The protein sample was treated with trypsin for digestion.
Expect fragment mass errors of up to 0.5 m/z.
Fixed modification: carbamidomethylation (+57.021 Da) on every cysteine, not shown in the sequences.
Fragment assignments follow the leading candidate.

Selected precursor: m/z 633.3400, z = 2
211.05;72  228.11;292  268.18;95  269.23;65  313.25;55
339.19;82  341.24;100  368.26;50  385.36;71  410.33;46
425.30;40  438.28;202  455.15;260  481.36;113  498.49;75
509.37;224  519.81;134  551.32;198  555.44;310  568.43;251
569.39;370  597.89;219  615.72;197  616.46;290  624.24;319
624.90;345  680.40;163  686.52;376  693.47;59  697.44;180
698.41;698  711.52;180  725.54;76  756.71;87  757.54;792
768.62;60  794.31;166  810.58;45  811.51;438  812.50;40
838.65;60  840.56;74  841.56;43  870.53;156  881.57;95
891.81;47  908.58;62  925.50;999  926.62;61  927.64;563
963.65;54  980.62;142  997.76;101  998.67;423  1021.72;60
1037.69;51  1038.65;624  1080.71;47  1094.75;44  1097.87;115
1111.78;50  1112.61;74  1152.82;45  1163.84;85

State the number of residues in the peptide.
The peptide has 10 residues.

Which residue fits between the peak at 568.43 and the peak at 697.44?
gap=129.01; residue=glutamate (E); residue mass=129.04

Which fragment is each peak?
269.23 (y2 +NK[+8.0142]) | 569.39 (y4 +NW) | 698.41 (y5 +E) | 811.51 (y6 +L) | 925.50 (y7 +N) | 1038.65 (y8 +I) | 519.81 (y8++) | 228.11 (b2 +LN) | 341.24 (b3 +I) | 568.43 (b5 +NL) | 697.44 (b6 +E) | 908.58 (y7-NH3) | 211.05 (b2-NH3) | 980.62 (b8-NH3) | 313.25 (a3) | 438.28 (b4-NH3 or y3-NH3) | 551.32 (y4-H2O or b5-NH3) | 680.40 (b6-NH3 or y5-H2O) | 624.24 (precursor-H2O++) | 812.50 (y6 M+1) | 926.62 (y7 M+1)

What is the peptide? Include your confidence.
  LNINLENWNK[+8.0142], secure

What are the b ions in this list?
b2, b3, b5 and b6.

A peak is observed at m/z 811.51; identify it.
What appears at m/z 811.51 is y6, namely the last 6 residues (LENWNK), charge 1+.